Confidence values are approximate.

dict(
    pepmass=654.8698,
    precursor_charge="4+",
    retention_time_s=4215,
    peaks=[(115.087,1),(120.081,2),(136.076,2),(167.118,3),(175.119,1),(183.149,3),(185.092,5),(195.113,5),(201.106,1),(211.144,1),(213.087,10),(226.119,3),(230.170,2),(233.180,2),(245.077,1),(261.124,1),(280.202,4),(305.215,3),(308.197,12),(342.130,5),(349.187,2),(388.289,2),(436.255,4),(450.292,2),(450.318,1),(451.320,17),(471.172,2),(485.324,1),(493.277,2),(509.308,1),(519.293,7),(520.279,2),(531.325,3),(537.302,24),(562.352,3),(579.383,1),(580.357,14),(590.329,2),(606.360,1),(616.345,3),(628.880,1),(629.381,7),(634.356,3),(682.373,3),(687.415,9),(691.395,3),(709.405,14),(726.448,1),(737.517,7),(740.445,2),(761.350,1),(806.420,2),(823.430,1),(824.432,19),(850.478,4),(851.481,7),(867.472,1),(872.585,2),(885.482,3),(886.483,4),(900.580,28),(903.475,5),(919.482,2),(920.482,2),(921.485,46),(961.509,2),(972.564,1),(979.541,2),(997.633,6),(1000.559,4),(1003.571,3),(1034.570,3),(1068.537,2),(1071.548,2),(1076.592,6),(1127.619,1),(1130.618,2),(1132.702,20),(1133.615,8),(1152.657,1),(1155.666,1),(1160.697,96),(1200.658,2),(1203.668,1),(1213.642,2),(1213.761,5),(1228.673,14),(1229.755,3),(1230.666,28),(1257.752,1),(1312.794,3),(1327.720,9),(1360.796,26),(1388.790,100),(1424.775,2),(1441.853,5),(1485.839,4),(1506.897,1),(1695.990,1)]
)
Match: (tmtpro)-K(tmtpro)YPYPMPPLPDEEK(tmtpro)
Confidence: 0.99
Modifications: a TMTpro tag on the N-terminus, a TMTpro tag on K1 and a TMTpro tag on K14 | Chemical formula: C104[13C]21H193N19[15N]6O32S | Theoretical neutral mass: 2615.4491 Da | Backbone bonds with an ion: 13 of 13 | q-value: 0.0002 | Protein's organism: Rattus norvegicus | Measured neutral mass: 2615.450 Da
Peak assignments:
ion	m/z
imm(Y)	136.076
int(PP-CO)	167.118
int(PL-CO)	183.149
int(PD-CO)	185.092
int(PP)	195.113
int(PL)	211.144
int(PD)	213.087
int(DE)	245.077
int(YP)	261.124
cleaved tag	305.215
int(PPL)	308.197
int(PDE)	342.130
y1	451.320
int(PDEE)	471.172
int(PPLPD)	520.279
y2-H2O	562.352
y2	580.357
b5++	629.381
y3-H2O	691.395
y3	709.405
b1	737.517
y4-H2O	806.420
y4	824.432
a2	872.585
b2	900.580
y5-H2O	903.475
y5	921.485
b3	997.633
y6	1034.570
a4	1132.702
b4	1160.697
y8	1228.673
a5	1229.755
b5	1257.752
a6	1360.796
b6	1388.790
b7	1485.839
b9	1695.990

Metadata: The sample derives from Rattus norvegicus. Enzyme used for proteolysis: trypsin. Spectra from Q Exactive HF.